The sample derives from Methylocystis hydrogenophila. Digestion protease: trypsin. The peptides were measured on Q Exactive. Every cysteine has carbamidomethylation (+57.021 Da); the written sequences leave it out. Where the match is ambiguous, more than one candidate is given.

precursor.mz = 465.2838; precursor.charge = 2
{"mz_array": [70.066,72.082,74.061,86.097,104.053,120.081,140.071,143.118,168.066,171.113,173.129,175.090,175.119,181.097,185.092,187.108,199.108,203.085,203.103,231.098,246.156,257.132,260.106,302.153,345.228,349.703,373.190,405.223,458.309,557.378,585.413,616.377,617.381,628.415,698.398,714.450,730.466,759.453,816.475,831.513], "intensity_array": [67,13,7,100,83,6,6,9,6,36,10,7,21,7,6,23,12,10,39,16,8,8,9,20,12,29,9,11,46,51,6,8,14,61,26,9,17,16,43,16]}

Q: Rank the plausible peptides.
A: LGMAVIVAR, near certain

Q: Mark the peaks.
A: 86.097 imm. L/I | 104.053 imm. M | 628.415 y6 | 557.378 y5 | 458.309 y4 | 816.475 y8 | 171.113 b2 | 175.119 y1 | 302.153 b3 | 759.453 y7 | 72.082 imm. V | 345.228 y3 | 203.085 int MA | 260.106 int GMA | 143.118 a2 | 373.190 b4 | 246.156 y2 | 175.090 int MA-CO